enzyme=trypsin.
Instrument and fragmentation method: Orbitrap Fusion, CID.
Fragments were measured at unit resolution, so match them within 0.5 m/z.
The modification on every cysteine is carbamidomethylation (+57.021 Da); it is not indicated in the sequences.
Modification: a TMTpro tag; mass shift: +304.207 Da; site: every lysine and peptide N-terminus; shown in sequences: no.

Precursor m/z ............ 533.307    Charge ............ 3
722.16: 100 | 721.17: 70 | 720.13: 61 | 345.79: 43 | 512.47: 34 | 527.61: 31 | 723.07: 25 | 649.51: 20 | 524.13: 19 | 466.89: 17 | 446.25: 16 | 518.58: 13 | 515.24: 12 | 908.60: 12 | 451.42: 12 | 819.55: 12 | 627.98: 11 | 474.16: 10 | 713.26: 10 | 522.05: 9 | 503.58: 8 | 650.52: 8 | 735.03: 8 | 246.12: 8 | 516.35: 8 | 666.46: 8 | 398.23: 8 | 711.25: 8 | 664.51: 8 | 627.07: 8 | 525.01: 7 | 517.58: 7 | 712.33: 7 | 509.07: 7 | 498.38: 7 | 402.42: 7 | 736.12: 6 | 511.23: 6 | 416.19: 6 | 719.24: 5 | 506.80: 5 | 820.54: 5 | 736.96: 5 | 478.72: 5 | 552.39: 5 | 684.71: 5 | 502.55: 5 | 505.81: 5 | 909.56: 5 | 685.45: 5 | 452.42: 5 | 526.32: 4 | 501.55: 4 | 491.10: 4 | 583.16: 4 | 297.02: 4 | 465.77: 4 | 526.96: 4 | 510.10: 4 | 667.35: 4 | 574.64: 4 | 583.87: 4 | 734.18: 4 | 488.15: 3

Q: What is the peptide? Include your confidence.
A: RNDLENTK, probability 98%

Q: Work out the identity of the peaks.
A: {"y1 +K": 451.42, "y2 +T": 552.39, "y3 +N": 666.46, "y4²⁺ +E": 398.23, "y5 +L": 908.60, "y6²⁺ +D": 512.47, "b3²⁺ +RND": 345.79, "b4²⁺ +L": 402.42, "b5²⁺ +E": 466.89, "b6²⁺ +N": 524.13, "y3-NH3": 649.51, "b6-NH3²⁺ or b6-H2O²⁺": 515.24, "precursor-H2O³⁺": 527.61, "y1 iso1": 452.42, "y3-NH3 iso1": 650.52, "y3 iso1": 667.35, "y5 iso1": 909.56}

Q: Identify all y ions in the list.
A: y1, y2, y3, y4, y5 and y6.

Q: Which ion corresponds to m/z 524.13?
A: m/z 524.13 = b6²⁺; the first 6 residues (RNDLEN), charge 2+.

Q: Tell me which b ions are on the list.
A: b3, b4, b5 and b6.

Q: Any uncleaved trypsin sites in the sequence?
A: Missed sites: 1, after R1.